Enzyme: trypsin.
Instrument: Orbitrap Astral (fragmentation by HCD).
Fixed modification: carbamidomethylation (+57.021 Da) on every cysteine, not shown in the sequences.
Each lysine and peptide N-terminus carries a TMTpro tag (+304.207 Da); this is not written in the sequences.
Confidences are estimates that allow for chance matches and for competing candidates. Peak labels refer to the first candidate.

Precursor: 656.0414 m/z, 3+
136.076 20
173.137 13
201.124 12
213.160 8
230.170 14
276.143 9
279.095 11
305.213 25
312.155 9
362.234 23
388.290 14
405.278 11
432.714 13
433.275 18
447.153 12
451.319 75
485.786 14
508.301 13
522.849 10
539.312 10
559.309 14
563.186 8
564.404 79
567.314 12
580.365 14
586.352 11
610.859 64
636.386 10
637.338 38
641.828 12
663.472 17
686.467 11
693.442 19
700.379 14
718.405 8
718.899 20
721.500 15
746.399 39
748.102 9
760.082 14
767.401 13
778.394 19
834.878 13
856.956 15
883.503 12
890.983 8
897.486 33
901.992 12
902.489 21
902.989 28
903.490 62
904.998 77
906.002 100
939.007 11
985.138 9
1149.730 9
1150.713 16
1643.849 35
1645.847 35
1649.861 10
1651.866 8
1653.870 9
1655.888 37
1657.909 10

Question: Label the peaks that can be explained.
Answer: 305.213 -> tag ion; 362.234 -> b(1); 405.278 -> a(2); 433.275 -> b(2); 451.319 -> y(1); 508.301 -> b(7)^2; 580.365 -> y(2); 610.859 -> y(7)^2; 637.338 -> b(9)^2; 693.442 -> y(3); 718.405 -> a(5); 718.899 -> y(9)^2; 746.399 -> b(5)

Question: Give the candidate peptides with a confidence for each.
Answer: GAPSEIREELEK (99%)

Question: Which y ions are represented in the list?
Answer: y1, y2, y3, y7 and y9.

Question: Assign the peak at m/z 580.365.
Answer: m/z 580.365 corresponds to y(2), i.e. the last 2 residues (EK), charge 1+.